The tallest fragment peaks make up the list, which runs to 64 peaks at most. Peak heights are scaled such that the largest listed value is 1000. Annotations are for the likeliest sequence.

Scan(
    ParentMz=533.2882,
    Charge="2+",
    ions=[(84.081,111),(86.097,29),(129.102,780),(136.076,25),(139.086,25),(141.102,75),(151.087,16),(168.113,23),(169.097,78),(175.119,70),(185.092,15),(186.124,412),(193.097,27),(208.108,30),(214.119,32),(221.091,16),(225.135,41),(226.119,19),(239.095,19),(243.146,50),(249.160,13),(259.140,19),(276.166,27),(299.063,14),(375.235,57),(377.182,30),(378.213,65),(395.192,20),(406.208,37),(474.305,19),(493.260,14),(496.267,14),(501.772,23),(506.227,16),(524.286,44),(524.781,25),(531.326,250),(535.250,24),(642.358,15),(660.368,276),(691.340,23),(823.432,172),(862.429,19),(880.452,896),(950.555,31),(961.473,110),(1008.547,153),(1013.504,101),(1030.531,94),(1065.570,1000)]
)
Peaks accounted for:
m/z 175.119: y1
m/z 276.166: y2
m/z 375.235: y3
m/z 474.305: y4
m/z 531.326: y5
m/z 660.368: y6
m/z 823.432: y7
m/z 880.452: y8
m/z 1008.547: y9
m/z 186.124: b2
m/z 243.146: b3
m/z 406.208: b4
m/z 535.250: b5
m/z 691.340: b7
m/z 259.140: y2-NH3
m/z 642.358: y6-H2O
m/z 496.267: y9-NH3^2
m/z 168.113: b2-H2O
m/z 169.097: b2-NH3
m/z 225.135: b3-H2O
m/z 226.119: b3-NH3
m/z 378.213: a4
m/z 524.286: precursor-H2O^2
m/z 1065.570: precursor
m/z 193.097: internal GY-CO
m/z 221.091: internal GY
m/z 84.081: immonium K-NH3
m/z 136.076: immonium Y
Suggested sequence: GKGYEGVVTR
Estimated probability: 99%
Formula: C46H76N14O15 | Precursor mass error: +0.4 ppm | Share of listed intensity explained: 72% | Backbone bonds with an ion: 9 of 9 | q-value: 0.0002 | Order not shown by the fragments: none

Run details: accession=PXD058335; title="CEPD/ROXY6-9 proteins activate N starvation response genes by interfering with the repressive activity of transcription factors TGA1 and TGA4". In terms of species, the sample is from Arabidopsis thaliana. Experimental condition: strain: Col-0; material: root; treatment: biotin 150 µM, 1 h; extract: streptavidin pull-down of biotinylated proteins. Peptides were produced with trypsin as the protease. Mass spectrometer: Q Exactive HF. Fragment m/z values are singly charged equivalents where a charge could be assigned, and as recorded otherwise.